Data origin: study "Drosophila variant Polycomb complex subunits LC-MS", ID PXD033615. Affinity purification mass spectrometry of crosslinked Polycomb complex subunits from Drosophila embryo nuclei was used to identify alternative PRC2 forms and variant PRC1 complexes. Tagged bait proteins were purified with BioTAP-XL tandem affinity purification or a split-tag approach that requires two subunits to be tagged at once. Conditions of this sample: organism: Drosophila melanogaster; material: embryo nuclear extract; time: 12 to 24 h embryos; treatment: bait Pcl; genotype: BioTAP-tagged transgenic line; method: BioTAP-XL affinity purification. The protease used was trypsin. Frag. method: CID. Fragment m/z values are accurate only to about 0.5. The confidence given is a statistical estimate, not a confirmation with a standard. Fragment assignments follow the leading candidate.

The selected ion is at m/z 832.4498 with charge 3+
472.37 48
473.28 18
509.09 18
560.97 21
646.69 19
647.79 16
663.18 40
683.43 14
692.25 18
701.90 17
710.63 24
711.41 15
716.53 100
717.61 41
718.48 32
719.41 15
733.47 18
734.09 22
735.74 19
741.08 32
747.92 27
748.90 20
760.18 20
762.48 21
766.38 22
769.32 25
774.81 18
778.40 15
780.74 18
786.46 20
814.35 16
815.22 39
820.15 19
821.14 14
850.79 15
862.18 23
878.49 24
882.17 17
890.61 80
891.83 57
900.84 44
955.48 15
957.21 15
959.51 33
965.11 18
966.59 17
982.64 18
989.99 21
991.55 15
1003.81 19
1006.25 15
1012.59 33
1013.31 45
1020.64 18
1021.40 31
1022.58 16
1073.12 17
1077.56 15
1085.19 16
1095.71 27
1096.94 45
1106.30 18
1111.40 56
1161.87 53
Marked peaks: 472.37 [y4] | 716.53 [y6] | 959.51 [y8] | 982.64 [b9] | 1095.71 [b10] | 733.47 [b13++] | 890.61 [b16++] | 1012.59 [b18++] | 760.18 [b14-H2O++] | 473.28 [y4 isotope] | 717.61 [y6 isotope]
Best hit: VLTHVIDGFIIQEANEPFPVTR [80%]; alternatively another sequence or form [20%]
Neutral mass: 2494.328 Da